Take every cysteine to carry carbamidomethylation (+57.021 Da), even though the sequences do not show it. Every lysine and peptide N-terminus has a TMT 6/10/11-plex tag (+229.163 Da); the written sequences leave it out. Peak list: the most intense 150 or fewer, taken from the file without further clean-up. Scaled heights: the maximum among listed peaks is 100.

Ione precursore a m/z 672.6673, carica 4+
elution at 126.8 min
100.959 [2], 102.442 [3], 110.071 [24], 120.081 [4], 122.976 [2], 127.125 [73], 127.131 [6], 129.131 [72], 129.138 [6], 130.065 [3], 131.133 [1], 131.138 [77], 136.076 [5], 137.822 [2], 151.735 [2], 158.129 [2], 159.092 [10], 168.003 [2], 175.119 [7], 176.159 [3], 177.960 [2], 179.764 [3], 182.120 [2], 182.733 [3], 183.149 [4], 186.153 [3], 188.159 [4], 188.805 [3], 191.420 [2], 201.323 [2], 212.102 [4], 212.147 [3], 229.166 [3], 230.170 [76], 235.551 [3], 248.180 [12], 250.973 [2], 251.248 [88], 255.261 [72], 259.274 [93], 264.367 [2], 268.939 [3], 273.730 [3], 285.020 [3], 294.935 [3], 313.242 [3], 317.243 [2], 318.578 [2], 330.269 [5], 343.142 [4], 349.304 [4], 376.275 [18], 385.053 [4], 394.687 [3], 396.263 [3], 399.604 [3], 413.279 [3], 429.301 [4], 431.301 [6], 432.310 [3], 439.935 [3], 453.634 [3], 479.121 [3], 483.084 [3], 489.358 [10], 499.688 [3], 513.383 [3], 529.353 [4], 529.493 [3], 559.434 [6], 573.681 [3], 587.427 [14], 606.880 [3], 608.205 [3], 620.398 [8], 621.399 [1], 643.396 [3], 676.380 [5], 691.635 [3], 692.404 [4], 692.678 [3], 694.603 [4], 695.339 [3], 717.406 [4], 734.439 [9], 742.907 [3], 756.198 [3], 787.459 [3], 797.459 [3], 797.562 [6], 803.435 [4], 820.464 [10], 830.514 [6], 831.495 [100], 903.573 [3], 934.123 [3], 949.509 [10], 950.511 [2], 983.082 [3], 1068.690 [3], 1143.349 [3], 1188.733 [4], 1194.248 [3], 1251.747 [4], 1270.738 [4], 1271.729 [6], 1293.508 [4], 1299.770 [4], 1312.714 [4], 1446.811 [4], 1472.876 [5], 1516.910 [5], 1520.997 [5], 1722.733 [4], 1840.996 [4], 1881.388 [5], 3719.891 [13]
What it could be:
1. KPLTWQSSLKPNMIK	99%
PTMs: only the fixed ones | Chemical formula: C113[13C]16H215N25[15N]4O29S | Calculated monoisotopic mass: 2686.6379 Da | Precursor mass error: +0.8 ppm | Matched intensity: 45% | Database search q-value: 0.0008 | Observed mass: 2686.640 Da | Order taken from the database: P2-L3, T4-Q6, S8-L9
Peak annotations: 376.275 y1, 489.358 y2, 620.398 y3, 734.439 y4, 831.495 y5, 1188.733 y6, 587.427 b1, 797.562 b3, 606.880 b6²⁺, 1299.770 b7, 717.406 y4-NH3, 559.434 a1, 343.142 internal-PNM, 159.092 imm W, 230.170 cleaved tag, 127.125 reporter, 127.131 reporter, 129.131 reporter, 129.138 reporter, 131.133 reporter, 131.138 reporter, 621.399 y3 13C

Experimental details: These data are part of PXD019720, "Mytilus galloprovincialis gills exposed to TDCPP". Material from Mytilus galloprovincialis was analysed. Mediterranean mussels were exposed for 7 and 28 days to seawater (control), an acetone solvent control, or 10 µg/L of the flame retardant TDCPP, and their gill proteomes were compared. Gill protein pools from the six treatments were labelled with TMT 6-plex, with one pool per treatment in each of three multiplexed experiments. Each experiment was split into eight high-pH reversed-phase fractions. Recorded for this sample: run type: fraction series; material: gills; mixed conditions: control, solvent control (acetone) and TDCPP 10 µg/L at 7 and 28 days; extract: high pH reversed-phase peptide fraction; fraction: fraction 8. Cleaved with trypsin. The experiment used LTQ Orbitrap Elite as its mass spectrometer.